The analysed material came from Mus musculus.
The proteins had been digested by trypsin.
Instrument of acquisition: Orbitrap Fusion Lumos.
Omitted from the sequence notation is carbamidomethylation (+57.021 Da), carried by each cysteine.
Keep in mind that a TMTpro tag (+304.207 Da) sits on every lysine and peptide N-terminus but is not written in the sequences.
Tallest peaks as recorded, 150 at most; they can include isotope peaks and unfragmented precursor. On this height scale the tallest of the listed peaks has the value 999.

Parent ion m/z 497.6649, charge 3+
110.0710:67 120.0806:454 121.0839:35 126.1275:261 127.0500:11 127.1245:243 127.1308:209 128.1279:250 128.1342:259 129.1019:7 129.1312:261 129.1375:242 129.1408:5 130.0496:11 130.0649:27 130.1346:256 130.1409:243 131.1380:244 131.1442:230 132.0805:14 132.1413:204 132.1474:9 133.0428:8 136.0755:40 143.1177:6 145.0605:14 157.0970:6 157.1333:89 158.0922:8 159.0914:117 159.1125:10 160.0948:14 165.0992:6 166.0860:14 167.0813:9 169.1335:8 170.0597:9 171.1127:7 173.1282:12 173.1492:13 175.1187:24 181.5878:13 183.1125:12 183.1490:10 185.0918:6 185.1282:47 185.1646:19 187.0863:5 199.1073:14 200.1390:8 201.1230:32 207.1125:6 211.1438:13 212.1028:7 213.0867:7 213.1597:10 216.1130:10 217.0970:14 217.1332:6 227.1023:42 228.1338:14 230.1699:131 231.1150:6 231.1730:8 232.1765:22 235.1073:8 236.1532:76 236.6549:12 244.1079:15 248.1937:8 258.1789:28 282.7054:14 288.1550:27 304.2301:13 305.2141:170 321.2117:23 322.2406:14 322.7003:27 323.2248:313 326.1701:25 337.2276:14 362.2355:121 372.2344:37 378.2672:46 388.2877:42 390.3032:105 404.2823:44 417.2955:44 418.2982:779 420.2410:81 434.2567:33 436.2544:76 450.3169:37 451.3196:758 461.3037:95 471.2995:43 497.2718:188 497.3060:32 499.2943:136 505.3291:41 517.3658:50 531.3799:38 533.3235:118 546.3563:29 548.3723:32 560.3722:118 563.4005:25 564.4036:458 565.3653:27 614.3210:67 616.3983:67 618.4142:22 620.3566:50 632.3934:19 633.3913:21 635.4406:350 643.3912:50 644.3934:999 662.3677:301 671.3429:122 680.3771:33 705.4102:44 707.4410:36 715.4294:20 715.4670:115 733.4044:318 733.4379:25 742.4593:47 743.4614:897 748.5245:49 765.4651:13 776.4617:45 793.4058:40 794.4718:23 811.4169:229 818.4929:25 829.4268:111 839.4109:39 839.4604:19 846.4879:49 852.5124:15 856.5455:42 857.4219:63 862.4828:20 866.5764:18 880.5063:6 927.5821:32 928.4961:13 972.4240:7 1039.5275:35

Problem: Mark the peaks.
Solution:
mz,ion
451.32,y1 +K
564.40,y2 +L
282.71,y2++
635.44,y3 +A
748.52,y4 +I
418.30,b1 +L
644.39,b3 +PE
743.46,b4 +V
856.55,b5 +I
927.58,b6 +A
618.41,y3-NH3
390.30,a1
616.40,a3
715.47,a4
157.13,int. IA-CO
185.13,int. IA
185.16,int. VI-CO
199.11,int. PE-CO
213.16,int. VI
227.10,int. PE
326.17,int. PEV
305.21,intact tag
126.13,reporter ion
127.12,reporter ion
127.13,reporter ion
128.13,reporter ion
128.13,reporter ion
129.13,reporter ion
129.14,reporter ion
129.14,reporter ion
130.13,reporter ion
130.14,reporter ion
131.14,reporter ion
131.14,reporter ion
132.14,reporter ion
132.15,reporter ion

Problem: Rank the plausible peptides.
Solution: LPEVIALK (0.99)

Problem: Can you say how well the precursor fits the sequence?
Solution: Against the calculated m/z of 497.6649, the error is 0.0 ppm.

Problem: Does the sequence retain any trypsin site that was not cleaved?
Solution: None.